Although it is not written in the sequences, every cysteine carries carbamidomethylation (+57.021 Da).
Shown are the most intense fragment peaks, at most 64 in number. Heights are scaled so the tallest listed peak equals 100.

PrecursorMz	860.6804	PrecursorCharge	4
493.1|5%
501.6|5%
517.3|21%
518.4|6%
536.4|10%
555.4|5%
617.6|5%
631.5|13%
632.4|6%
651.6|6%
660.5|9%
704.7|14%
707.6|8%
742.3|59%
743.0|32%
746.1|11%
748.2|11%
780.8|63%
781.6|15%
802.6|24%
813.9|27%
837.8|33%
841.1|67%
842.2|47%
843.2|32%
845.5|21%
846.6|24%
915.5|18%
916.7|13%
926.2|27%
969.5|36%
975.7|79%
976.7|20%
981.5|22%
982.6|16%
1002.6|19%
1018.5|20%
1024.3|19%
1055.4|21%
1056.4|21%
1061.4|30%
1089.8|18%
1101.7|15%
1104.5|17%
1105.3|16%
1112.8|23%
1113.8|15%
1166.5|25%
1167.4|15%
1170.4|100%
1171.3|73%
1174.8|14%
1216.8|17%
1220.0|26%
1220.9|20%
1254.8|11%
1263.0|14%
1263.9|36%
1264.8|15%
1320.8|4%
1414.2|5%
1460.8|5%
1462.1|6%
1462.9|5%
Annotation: 536.4 (y4), 651.6 (y5), 981.5 (y8), 555.4 (y9(2+)), 660.5 (y11(2+)), 926.2 (y15(2+)), 617.6 (y15(3+)), 975.7 (y16(2+)), 1112.8 (y18(2+)), 742.3 (y18(3+)), 1170.4 (y19(2+)), 780.8 (y19(3+)), 1220.0 (y20(2+)), 1263.0 (y21(2+)), 1414.2 (y24(2+)), 1462.1 (y25(2+)), 1024.3 (y26(3+)), 517.3 (b5), 802.6 (b8), 915.5 (b9), 1002.6 (b10), 1101.7 (b11), 1216.8 (b12), 746.1 (b14(2+)), 1166.5 (b21(2+)), 916.7 (b9+i), 982.6 (y8+i)
Candidates, best first:
#1 KGIAFPTSISVN(+0.98)NCVCHFSPLKSDQDYILK (toss-up)
#2 KGIAFPTSISVNN(+0.98)CVCHFSPLKSDQDYILK (long shot)
#3 KGIAFPTSISVNNCVCHFSPLKSDQ(+0.98)DYILK (long shot)
The site of the modification is ambiguous.

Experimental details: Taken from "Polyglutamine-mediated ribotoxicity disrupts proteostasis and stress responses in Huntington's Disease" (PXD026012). Organisms in this study: Homo sapiens and Mus musculus. The sample: method: CID, ion trap MS/MS peak list (MaxQuant). The sample was digested using trypsin. MS2 resolution: low (0.5 m/z tolerance).